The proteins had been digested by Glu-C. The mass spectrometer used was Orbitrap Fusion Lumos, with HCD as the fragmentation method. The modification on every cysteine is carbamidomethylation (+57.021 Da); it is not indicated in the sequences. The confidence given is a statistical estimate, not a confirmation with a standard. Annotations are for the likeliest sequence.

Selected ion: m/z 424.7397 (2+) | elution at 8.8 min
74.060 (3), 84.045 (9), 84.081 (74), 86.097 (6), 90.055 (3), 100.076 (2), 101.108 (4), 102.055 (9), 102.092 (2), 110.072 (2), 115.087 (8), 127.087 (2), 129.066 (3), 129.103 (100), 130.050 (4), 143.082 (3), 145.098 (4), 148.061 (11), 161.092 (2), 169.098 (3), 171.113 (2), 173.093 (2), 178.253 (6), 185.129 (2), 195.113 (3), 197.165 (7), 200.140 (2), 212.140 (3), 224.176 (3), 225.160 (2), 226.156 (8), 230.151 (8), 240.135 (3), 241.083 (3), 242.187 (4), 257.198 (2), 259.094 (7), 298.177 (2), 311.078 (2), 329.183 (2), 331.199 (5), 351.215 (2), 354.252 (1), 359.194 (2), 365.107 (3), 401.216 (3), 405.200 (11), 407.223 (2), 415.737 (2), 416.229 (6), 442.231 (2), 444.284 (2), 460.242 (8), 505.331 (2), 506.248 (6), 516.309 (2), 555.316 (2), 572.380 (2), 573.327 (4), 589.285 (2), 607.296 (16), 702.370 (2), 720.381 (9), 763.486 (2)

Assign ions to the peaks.
imm(T) at 74.060, imm(E-H2O) at 84.045, imm(K-NH3) at 84.081, imm(L/I) at 86.097, a1 at 101.108, imm(E) at 102.055, y1-H2O at 130.050, y1 at 148.061, b2-H2O at 224.176, b2-NH3 at 225.160, b2 at 242.187, y2-H2O at 259.094, internal TTK at 331.199, b6++ at 351.215, internal TKE at 359.194, y3 at 405.200, precursor-H2O++ at 415.737, precursor-NH3++ at 416.229, b4 at 444.284, internal TTKE at 460.242, y4 at 506.248, b5 at 572.380, y5-H2O at 589.285, y5 at 607.296, y6-H2O at 702.370, y6 at 720.381

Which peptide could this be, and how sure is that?
KLTTKEE (prob. 0.99)

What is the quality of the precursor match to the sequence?
The theoretical m/z is 424.7398, which gives an error of -0.3 ppm.